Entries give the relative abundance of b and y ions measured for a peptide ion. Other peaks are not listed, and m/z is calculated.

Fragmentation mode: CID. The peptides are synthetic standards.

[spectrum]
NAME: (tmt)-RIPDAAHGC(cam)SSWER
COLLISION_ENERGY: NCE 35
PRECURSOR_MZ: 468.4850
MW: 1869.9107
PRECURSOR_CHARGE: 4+
mass/charge;RelativeIntensity;annotation
664.30;57;y5
647.83;100;b10²⁺
638.26;29;y11²⁺
580.75;29;y10²⁺
577.27;29;y4
566.27;14;b13³⁺
524.30;43;b8²⁺
523.26;14;b12³⁺
495.79;86;b7²⁺
490.24;43;y3
461.23;29;b11³⁺
458.19;29;y12³⁺
441.18;71;y7²⁺
427.26;43;b6²⁺
425.84;71;y11³⁺
403.21;57;b9³⁺
391.74;14;b5²⁺
356.22;57;b4²⁺
349.87;14;b8³⁺
330.86;43;b7³⁺

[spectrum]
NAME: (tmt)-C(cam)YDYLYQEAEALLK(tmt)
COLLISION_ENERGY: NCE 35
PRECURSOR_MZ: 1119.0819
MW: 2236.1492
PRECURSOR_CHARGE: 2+
mass/charge;RelativeIntensity;annotation
1861.89;8;b13
1847.96;6;y13
1748.80;16;b12
1684.90;7;y12
1635.72;15;b11
1569.87;49;y11
1564.68;20;b10
1435.64;12;b9
1406.81;18;y10
1364.60;22;b8
1293.73;39;y9
1235.56;21;b7
1130.66;9;y8
1107.50;11;b6
1002.60;22;y7
944.44;57;b5
873.56;27;y6
831.35;42;b4
802.52;12;y5
785.44;1;y11²⁺
673.48;24;y4
668.29;100;b3
602.44;16;y3
553.26;7;b2
489.36;20;y2
390.20;8;b1
376.28;18;y1

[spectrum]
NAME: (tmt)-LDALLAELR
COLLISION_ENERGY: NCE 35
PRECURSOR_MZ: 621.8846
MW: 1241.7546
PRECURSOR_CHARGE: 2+
mass/charge;RelativeIntensity;annotation
1068.65;20;b8
955.57;89;b7
900.51;37;y8
826.52;38;b6
785.49;92;y7
755.49;47;b5
714.45;13;y6
642.40;45;b4
601.37;16;y5
529.32;21;b3
488.28;10;y4
458.28;100;b2
417.25;3;y3
343.25;16;b1
288.20;47;y2
175.12;3;y1

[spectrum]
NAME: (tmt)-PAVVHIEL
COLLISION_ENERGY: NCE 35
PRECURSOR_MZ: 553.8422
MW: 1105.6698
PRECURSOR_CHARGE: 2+
mass/charge;RelativeIntensity;annotation
846.54;4;b6
733.46;18;b5
610.36;1;y5
596.40;28;b4
511.29;6;y4
497.33;16;b3
488.29;100;b7²⁺
423.77;28;b6²⁺
374.23;3;y3
367.23;88;b5²⁺

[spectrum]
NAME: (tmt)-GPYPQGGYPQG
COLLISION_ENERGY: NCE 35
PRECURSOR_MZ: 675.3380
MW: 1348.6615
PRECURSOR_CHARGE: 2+
mass/charge;RelativeIntensity;annotation
1049.53;100;b8
886.46;5;b7
829.44;2;b6
803.37;15;y8
772.42;5;b5
706.32;1;y7
644.36;6;b4
578.26;4;y6
547.31;17;b3
464.21;3;y4
301.15;52;y3

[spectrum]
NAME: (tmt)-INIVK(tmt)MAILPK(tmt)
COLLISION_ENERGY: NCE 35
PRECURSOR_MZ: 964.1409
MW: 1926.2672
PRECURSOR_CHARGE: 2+
mass/charge;RelativeIntensity;annotation
1585.03;6;y10
1552.01;4;b10
1470.98;2;y9
1454.95;77;b9
1357.90;8;y8
1341.87;57;b8
1258.83;14;y7
1228.79;34;b7
1157.75;21;b6
1026.71;24;b5
901.57;15;y6
793.02;14;y10²⁺
776.51;2;b10²⁺
770.53;11;y5
736.00;7;y9²⁺
727.98;28;b9²⁺
699.50;8;y4
679.45;4;y8²⁺
671.44;32;b8²⁺
669.45;10;b4
629.92;5;y7²⁺
614.90;31;b7²⁺
586.41;24;y3
579.38;11;b6²⁺
570.38;11;b3
513.86;4;b5²⁺
473.33;100;y2
457.30;10;b2
385.77;2;y5²⁺
376.28;23;y1
343.25;5;b1

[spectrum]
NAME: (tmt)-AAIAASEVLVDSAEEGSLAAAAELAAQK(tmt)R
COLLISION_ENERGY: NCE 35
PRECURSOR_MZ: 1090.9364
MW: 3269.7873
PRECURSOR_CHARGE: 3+
mass/charge;RelativeIntensity;annotation
1059.06;100;y19²⁺
1055.63;82;b9
1044.64;38;y7
1001.54;46;y18²⁺
958.03;18;y17²⁺
942.55;85;b8
922.51;15;y16²⁺
915.59;18;y6
857.99;34;y15²⁺
843.48;48;b7
802.51;34;y5
793.46;28;y14²⁺
764.95;17;y13²⁺
731.47;20;y4
721.44;8;y12²⁺
714.43;29;b6
664.90;20;y11²⁺
660.44;11;y3
629.38;10;y10²⁺
627.40;34;b5
593.86;8;y9²⁺
558.34;10;y8²⁺
556.37;33;b4
532.38;8;y2
522.82;9;y7²⁺
485.33;32;b3
458.30;8;y6²⁺
401.76;1;y5²⁺
372.24;20;b2
366.24;2;y4²⁺

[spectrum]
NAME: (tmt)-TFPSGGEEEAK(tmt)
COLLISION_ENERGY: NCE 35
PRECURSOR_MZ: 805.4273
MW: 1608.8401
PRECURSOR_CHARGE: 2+
mass/charge;RelativeIntensity;annotation
1279.64;21;y10
1234.58;8;b10
1163.54;18;b9
1132.57;100;y9
1035.52;14;y8
1034.50;11;b8
948.48;15;y7
905.46;12;b7
891.46;8;y6
834.44;4;y5
776.41;4;b6
719.39;5;b5
705.40;15;y4
662.37;4;b4
640.32;9;y10²⁺
576.36;14;y3
575.34;2;b3
566.79;4;y9²⁺
478.29;36;b2
447.31;22;y2
376.28;12;y1
331.22;20;b1

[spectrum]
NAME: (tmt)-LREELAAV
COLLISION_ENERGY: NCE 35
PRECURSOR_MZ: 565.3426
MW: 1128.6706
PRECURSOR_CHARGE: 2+
mass/charge;RelativeIntensity;annotation
1012.60;5;b7
941.56;12;b6
870.52;4;b5
787.43;4;y7
757.44;3;b4
628.40;2;b3
506.80;100;b7²⁺
502.29;2;y5
499.36;3;b2
471.28;51;b6²⁺
435.77;12;b5²⁺
379.22;27;b4²⁺
343.25;2;b1
189.12;2;y2

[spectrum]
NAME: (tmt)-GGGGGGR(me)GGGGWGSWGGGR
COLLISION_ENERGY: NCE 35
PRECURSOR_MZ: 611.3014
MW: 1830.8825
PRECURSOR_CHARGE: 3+
mass/charge;RelativeIntensity;annotation
1090.48;40;y12
1033.46;21;y11
976.44;8;y10
970.50;2;b11
919.42;10;y9
913.48;1;b10
862.40;22;y8
856.46;1;b9
829.39;100;b18²⁺
800.88;41;b17²⁺
799.44;2;b8
773.36;29;y18²⁺
772.37;49;b16²⁺
744.85;31;y17²⁺
743.86;34;b15²⁺
742.42;9;b7
716.33;8;y16²⁺
687.82;11;y15²⁺
676.32;56;y7
659.31;11;y14²⁺
650.82;51;b14²⁺
630.80;5;y13²⁺
619.29;15;y6
607.30;2;b13²⁺
578.79;56;b12²⁺
572.30;48;b6
545.74;12;y12²⁺
532.26;28;y5
517.23;11;y11²⁺
515.28;31;b5
488.72;4;y10²⁺
485.75;24;b11²⁺
460.21;2;y9²⁺
458.26;13;b4
457.24;9;b10²⁺
431.70;4;y8²⁺
428.73;5;b9²⁺
401.23;7;b3
400.22;6;b8²⁺
371.71;26;b7²⁺
346.18;21;y4
344.21;6;b2
289.16;4;y3
287.19;5;b1
266.63;1;y5²⁺
232.14;2;y2
175.12;3;y1

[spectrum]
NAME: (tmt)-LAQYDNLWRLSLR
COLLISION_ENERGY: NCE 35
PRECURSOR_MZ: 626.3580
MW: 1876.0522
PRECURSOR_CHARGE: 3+
mass/charge;RelativeIntensity;annotation
1057.63;2;y8
1047.57;5;b7
934.48;11;b6
851.98;24;b12²⁺
830.50;1;y6
820.44;72;b5
795.44;27;b11²⁺
767.91;12;y12²⁺
751.92;2;b10²⁺
732.39;4;y11²⁺
705.41;6;b4
695.38;11;b9²⁺
668.36;2;y10²⁺
586.83;2;y9²⁺
542.35;19;b3
529.32;100;y8²⁺
488.32;12;y4
472.30;3;y7²⁺
415.75;3;y6²⁺
414.29;9;b2
375.24;4;y3
343.25;7;b1
288.20;2;y2

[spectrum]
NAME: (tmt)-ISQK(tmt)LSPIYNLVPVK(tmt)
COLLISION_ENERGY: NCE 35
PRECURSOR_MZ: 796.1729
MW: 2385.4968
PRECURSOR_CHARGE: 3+
mass/charge;RelativeIntensity;annotation
1325.86;2;b8
1271.79;2;y9
1115.72;33;b6
1061.66;5;y7
1028.69;5;b5
1022.63;7;y14²⁺
1006.12;6;b14²⁺
979.12;3;y13²⁺
956.59;7;b13²⁺
915.60;5;b4
908.06;100;b12²⁺
898.59;7;y6
858.53;72;b11²⁺
801.98;31;b10²⁺
784.55;21;y5
744.96;23;b9²⁺
736.46;8;y11²⁺
679.92;3;y10²⁺
671.47;18;y4
663.43;20;b8²⁺
636.40;2;y9²⁺
606.89;3;b7²⁺
587.87;5;y8²⁺
572.40;79;y3
558.34;12;b3
531.33;2;y7²⁺
514.85;6;b5²⁺
475.34;4;y2
458.31;4;b4²⁺
430.29;2;b2
376.28;30;y1
343.25;5;b1